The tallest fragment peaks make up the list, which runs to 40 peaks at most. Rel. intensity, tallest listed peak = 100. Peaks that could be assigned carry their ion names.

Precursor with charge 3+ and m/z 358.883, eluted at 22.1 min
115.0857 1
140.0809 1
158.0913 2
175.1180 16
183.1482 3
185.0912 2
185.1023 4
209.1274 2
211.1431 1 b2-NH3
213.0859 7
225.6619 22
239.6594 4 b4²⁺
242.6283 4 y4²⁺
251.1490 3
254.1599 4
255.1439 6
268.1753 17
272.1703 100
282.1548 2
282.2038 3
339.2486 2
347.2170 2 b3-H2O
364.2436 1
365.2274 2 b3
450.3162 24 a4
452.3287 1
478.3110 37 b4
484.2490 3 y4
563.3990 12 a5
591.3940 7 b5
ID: VKHIIEAHK (uncertain)
Observed mass: 1073.627 Da

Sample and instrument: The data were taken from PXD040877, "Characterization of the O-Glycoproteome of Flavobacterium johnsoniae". In terms of species, the sample is from Flavobacterium johnsoniae UW101. The sample: strain: UW101; material: soluble fraction; extract: SDS-PAGE gel bands, trypsin digest. Enzyme: trypsin. Recorded on Orbitrap Fusion Lumos.